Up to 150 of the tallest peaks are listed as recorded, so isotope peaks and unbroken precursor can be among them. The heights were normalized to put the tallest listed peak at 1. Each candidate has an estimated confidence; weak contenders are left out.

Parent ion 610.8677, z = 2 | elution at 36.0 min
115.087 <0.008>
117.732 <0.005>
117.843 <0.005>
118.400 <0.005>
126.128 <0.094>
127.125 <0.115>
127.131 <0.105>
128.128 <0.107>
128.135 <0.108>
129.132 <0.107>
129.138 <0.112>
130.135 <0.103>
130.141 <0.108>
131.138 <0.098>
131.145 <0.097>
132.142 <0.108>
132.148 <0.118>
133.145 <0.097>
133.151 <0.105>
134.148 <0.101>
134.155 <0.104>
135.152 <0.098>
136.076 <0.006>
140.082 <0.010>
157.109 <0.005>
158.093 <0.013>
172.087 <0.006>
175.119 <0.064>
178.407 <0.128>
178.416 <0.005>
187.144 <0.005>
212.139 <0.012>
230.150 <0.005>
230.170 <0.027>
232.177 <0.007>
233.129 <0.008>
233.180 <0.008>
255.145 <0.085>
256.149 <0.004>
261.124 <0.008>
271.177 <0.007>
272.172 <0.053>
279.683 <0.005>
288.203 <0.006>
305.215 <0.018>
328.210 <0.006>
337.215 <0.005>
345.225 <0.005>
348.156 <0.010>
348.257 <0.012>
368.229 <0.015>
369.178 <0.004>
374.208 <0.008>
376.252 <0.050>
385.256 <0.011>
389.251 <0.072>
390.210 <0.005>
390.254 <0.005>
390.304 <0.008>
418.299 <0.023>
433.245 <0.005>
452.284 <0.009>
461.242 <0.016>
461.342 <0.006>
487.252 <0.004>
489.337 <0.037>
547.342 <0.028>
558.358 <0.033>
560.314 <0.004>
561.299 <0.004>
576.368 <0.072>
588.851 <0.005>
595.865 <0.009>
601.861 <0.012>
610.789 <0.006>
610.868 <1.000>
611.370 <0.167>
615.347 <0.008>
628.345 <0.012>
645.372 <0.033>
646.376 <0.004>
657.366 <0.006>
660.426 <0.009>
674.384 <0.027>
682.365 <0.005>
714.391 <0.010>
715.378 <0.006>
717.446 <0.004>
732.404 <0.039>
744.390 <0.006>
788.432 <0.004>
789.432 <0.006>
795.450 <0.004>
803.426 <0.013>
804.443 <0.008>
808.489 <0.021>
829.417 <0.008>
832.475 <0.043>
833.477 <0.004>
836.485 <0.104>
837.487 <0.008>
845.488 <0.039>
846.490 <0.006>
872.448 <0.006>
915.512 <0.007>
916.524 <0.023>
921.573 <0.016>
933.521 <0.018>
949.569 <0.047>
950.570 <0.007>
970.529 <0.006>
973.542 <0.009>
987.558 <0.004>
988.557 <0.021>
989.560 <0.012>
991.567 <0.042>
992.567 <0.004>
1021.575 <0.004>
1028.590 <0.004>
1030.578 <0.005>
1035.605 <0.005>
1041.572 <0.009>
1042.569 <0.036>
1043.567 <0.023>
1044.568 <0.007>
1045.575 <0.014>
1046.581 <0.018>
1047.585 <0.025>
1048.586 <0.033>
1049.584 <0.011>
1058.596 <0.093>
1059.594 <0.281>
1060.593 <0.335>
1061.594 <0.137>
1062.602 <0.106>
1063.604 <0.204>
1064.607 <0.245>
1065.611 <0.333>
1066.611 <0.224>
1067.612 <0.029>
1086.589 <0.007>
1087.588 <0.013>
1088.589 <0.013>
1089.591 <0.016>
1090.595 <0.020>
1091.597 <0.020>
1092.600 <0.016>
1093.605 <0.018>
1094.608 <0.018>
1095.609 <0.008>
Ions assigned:
- y1, 175.12
- y2, 272.17
- y3, 385.26
- y5, 645.37
- y6, 732.40
- y7, 845.49
- b1, 376.25
- b2, 489.34
- b3, 576.37
- b5, 836.49
- b6, 949.57
- y1-18, 157.11
- y1-17, 158.09
- y2-17, 255.15
- y3-17, 368.23
- y5-17, 628.35
- y6-18, 714.39
- y6-17, 715.38
- b3-18, 558.36
- a1, 348.26
- a2, 461.34
- a5, 808.49
- a6, 921.57
- prec-18(2+), 601.86
- prec(2+), 610.87
- SPY internal, 348.16
- PYL internal, 374.21
- ISPY internal, 461.24
- Imm-Y, 136.08
- cleaved tag, 305.22
- tag reporter, 126.13
- tag reporter, 127.13
- tag reporter, 127.13
- tag reporter, 128.13
- tag reporter, 128.14
- tag reporter, 129.13
- tag reporter, 129.14
- tag reporter, 130.14
- tag reporter, 130.14
- tag reporter, 131.14
- tag reporter, 131.15
- tag reporter, 132.14
- tag reporter, 132.15
- tag reporter, 133.15
- tag reporter, 133.15
- tag reporter, 134.15
- tag reporter, 134.16
- tag reporter, 135.15
- y2-17+i, 256.15
- prec(2+)+i, 611.37
- y5+i, 646.38
- b5+i, 837.49
- y7+i, 846.49
- b6+i, 950.57
Peptide call: (tmtpro)-AISPYLPR
Conf.: 99%
Next best: none close
Chemical formula: C51[13C]7H94N12[15N]2O14
Calculated mass: 1219.7249 Da
Bonds covered: 6 of 7
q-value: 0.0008
From protein: Vacuolar protein sorting-associated protein 41 homolog (VPS41, P49754)
Location: 444-451
Observed mass: 1219.721 Da

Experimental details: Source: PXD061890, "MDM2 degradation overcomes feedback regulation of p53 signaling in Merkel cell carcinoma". Taxonomy: Homo sapiens. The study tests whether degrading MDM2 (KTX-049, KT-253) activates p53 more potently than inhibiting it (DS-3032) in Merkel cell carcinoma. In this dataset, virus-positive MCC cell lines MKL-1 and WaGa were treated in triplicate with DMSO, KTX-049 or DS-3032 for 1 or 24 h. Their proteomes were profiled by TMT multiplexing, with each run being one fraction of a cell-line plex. Cells lysed in 8 M urea/EPPS, reduced (TCEP), alkylated (iodoacetamide), methanol-chloroform precipitated, trypsin digested, TMT labelled and fractionated; analysed on Orbitrap Fusion Lumos. Digestion enzyme: trypsin. Setup: Orbitrap Fusion Lumos, HCD.